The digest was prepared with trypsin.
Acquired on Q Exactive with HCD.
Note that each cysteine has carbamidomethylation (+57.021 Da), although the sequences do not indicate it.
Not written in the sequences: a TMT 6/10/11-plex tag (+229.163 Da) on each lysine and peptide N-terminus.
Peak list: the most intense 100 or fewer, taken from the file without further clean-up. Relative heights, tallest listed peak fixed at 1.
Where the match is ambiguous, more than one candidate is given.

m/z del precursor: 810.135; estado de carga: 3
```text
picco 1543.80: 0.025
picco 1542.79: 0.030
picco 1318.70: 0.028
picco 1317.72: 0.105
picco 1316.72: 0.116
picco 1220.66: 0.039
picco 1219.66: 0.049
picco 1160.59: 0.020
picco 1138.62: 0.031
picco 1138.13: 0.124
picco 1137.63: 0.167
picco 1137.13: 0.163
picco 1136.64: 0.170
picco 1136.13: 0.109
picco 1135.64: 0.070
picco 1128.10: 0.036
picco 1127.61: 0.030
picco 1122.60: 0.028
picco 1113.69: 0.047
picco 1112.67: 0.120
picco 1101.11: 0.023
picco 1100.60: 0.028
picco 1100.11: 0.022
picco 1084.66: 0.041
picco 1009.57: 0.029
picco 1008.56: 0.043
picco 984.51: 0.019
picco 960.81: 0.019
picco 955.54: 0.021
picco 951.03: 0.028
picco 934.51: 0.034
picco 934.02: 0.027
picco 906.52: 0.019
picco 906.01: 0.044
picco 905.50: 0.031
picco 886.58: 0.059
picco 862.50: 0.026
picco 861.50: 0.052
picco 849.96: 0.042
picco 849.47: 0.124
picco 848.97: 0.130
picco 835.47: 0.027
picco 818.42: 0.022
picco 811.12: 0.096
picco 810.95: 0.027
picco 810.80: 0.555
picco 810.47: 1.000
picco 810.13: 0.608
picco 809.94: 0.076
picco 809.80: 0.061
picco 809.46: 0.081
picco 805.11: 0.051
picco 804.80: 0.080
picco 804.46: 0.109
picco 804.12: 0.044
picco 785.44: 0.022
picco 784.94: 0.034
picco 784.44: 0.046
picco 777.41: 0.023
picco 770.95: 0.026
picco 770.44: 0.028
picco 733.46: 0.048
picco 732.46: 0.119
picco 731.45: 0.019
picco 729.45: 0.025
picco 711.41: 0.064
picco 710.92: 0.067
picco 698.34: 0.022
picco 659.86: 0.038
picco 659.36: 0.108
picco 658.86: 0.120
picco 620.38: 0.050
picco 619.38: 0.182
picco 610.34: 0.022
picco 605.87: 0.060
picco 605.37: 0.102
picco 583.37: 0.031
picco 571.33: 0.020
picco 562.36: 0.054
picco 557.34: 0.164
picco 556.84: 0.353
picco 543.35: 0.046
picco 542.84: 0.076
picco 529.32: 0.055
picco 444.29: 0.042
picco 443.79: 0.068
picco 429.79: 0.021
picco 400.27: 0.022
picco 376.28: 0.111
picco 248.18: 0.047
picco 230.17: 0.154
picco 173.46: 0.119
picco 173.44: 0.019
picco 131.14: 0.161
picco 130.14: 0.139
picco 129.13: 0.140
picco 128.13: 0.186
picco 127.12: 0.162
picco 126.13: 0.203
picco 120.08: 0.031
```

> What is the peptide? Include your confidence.
GIEKPEPPNFEIGWK
How sure: 99%
Alternatives: none close

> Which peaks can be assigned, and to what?
- immonium F, 120.08
- tag reporter, 126.13
- tag reporter, 127.12
- tag reporter, 128.13
- tag reporter, 129.13
- tag reporter, 130.14
- tag reporter, 131.14
- intact tag, 230.17
- y1, 376.28
- b2, 400.27
- b4++, 443.79
- b3, 529.32
- b6++, 556.84
- b6++ iso1, 557.34
- y2, 562.36
- b7++, 605.37
- b7++ iso1, 605.87
- y8++, 610.34
- y3, 619.38
- y3 iso1, 620.38
- y9++, 658.86
- y9++ iso1, 659.36
- y9++ iso2, 659.86
- b9++, 710.92
- b9++ iso1, 711.41
- y4, 732.46
- y4 iso1, 733.46
- b10++, 784.44
- b10++ iso1, 784.94
- b10++ iso2, 785.44
- prec-H2O+++, 804.12
- prec-NH3+++, 804.46
- prec-NH3+++ iso1, 804.80
- prec+++, 810.13
- prec+++ iso1, 810.47
- prec+++ iso2, 810.80
- b11++, 848.97
- b11++ iso1, 849.47
- b11++ iso2, 849.96
- y5, 861.50
- y5 iso1, 862.50
- b4, 886.58
- b12++, 905.50
- b12++ iso1, 906.01
- b12++ iso2, 906.52
- b13++, 934.02
- y6, 1008.56
- y6 iso1, 1009.57
- b6, 1112.67
- y7, 1122.60
- y8, 1219.66
- y8 iso1, 1220.66
- y9, 1316.72
- y9 iso1, 1317.72
- y11, 1542.79
- y11 iso1, 1543.80